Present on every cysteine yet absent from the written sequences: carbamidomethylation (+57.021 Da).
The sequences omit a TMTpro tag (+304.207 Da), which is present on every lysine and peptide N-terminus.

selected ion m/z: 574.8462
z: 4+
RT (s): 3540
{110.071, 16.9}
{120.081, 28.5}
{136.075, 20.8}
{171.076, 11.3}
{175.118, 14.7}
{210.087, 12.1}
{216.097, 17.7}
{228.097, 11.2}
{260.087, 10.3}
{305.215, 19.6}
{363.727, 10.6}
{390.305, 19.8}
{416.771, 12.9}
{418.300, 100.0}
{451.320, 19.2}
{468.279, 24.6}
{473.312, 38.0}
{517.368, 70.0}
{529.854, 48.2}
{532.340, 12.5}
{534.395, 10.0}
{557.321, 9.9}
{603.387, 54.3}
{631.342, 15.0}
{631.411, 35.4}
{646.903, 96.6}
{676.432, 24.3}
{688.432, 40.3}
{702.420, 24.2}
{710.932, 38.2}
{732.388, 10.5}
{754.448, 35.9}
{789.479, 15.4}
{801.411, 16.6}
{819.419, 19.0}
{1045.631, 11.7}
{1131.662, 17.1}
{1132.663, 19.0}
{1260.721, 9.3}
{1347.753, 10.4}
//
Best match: LVNGTSQSFIIRPQK
ID confidence: 0.99
Calculated mass: 2295.3560 Da | Bond coverage: 13 of 14 | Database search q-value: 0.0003 | Organism: Homo sapiens | Measured neutral mass: 2295.356 Da
Fragment annotation: 120.081 -> Imm-F; 216.097 -> int. SQ; 305.215 -> cleaved tag; 390.305 -> a1; 416.771 -> y4(2+); 418.300 -> b1; 451.320 -> y1; 473.312 -> y5(2+); 517.368 -> b2; 529.854 -> y6(2+); 603.387 -> y7(2+); 631.411 -> b3; 646.903 -> y8(2+); 676.432 -> y3; 688.432 -> b4; 702.420 -> y9-NH3(2+); 710.932 -> y9(2+); 754.448 -> y10(2+); 789.479 -> b5

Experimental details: Biological source: Homo sapiens. The sample: material: cells. Cleaved with trypsin. The data were collected using HCD fragmentation.